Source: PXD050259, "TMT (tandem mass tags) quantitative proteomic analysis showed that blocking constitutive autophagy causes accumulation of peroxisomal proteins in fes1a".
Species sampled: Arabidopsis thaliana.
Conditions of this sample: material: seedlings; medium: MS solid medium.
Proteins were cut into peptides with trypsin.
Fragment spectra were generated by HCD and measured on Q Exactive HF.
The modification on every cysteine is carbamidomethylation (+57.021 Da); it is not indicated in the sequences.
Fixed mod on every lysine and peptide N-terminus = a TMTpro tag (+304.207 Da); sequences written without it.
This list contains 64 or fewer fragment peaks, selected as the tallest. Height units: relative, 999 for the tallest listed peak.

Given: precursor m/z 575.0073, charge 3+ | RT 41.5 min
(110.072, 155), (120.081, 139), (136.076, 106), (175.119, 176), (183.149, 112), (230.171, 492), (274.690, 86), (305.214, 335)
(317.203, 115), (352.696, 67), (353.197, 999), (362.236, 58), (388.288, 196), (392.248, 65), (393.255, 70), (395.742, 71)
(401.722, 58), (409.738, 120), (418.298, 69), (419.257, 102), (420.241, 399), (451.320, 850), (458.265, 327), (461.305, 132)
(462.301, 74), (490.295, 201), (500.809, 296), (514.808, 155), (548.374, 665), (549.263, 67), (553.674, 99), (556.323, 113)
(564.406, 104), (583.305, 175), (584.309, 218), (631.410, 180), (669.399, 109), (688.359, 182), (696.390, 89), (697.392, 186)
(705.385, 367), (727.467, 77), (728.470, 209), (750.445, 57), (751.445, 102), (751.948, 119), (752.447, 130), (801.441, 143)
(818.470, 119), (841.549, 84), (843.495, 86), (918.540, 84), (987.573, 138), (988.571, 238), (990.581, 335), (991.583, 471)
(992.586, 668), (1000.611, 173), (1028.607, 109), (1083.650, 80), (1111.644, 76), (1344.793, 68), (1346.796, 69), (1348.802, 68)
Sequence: REDIPIM[Oxidation]PK
Probability: 99%
Lower-ranked matches: -
Modifications: oxidation on M7
Molecular formula: C64[13C]14H133N15[15N]4O21S
Theoretical neutral mass: 1721.9995 Da
Precursor mass error: +0.3 ppm
Explained intensity: 41%
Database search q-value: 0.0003
Order not shown by the fragments: R1-D3
Assigned peaks: {"b3(2+)": 353.197, "y1": 451.320, "y2": 548.374, "b3": 705.385, "cleaved tag": 305.214, "b5(2+)": 458.265, "b3-NH3": 688.359, "y3-CH4SO": 631.410, "a6": 1000.611, "b6(2+)": 514.808, "b4-NH3": 801.441, "b4(2+)": 409.738, "b4": 818.470, "b6": 1028.607, "p-CH4SO(3+)": 553.674, "y2(2+)": 274.690, "y5-CH4SO": 841.549, "b7-CH4SO": 1111.644}